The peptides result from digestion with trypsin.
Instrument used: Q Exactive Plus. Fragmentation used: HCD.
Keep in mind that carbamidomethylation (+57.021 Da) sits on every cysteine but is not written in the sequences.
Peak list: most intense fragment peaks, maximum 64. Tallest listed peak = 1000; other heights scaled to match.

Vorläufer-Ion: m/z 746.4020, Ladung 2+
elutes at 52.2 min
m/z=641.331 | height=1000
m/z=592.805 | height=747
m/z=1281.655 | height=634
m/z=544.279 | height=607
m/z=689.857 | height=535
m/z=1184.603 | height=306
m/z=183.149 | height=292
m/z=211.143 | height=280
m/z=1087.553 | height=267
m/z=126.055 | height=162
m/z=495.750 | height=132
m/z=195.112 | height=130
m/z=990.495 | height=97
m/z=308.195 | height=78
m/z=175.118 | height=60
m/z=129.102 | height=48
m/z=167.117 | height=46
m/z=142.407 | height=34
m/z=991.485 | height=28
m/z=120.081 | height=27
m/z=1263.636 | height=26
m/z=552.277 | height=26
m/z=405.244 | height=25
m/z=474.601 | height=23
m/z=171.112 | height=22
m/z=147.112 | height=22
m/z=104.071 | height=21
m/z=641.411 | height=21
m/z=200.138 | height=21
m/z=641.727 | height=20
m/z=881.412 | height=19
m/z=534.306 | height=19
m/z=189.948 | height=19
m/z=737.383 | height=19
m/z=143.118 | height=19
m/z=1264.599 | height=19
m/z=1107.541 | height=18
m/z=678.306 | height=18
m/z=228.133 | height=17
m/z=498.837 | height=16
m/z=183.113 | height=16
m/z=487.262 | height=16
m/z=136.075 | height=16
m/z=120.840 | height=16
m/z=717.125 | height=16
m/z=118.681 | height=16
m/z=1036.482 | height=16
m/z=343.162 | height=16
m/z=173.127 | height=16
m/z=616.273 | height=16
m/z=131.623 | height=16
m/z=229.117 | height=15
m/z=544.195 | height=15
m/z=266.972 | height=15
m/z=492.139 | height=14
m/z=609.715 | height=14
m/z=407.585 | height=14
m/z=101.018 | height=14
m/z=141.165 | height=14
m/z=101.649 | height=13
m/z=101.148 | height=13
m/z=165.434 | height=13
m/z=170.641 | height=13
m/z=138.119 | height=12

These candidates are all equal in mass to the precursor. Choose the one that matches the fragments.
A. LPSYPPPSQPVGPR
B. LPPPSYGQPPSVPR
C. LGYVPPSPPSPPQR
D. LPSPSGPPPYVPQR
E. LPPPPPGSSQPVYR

Choice E (LPPPPPGSSQPVYR).

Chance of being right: 0.99
Annotated peaks: 136.08: immonium Y | 167.12: int(PP-CO) | 175.12: y1+ | 183.15: a2+ | 195.11: int(PP) | 211.14: b2+ | 308.20: b3+ | 405.24: b4+ | 495.75: y9++ | 534.31: y4+ | 544.28: y10++ | 592.81: y11++ | 641.33: y12++ | 689.86: y13++ | 990.50: y9+ | 1087.55: y10+ | 1184.60: y11+ | 1263.64: y12-H2O+ | 1281.66: y12+